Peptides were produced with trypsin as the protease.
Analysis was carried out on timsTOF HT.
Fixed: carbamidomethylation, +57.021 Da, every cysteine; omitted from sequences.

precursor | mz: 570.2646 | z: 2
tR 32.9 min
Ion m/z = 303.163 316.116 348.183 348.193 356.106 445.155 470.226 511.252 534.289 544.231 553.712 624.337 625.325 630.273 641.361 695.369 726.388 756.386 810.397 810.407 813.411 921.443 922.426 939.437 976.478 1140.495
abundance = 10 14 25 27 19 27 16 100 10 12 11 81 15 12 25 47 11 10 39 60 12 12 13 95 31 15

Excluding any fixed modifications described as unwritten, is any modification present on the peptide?
No reportable modification.

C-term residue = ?
Lysine, symbol K.

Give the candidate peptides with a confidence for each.
  AEEDALYNSK	confident, 99%

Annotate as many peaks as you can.
y3 348.183
y6^2 348.193
b4 445.155
y8^2 470.226
y4 511.252
y5 624.337
y6 695.369
y7 810.397
y8-H2O 921.443
y8-NH3 922.426
y8 939.437

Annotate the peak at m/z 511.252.
For m/z 511.252, the assignment is y4: the last 4 residues (YNSK), charge 1+.

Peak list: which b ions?
b4.

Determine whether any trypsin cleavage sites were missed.
Missed cleavages: none.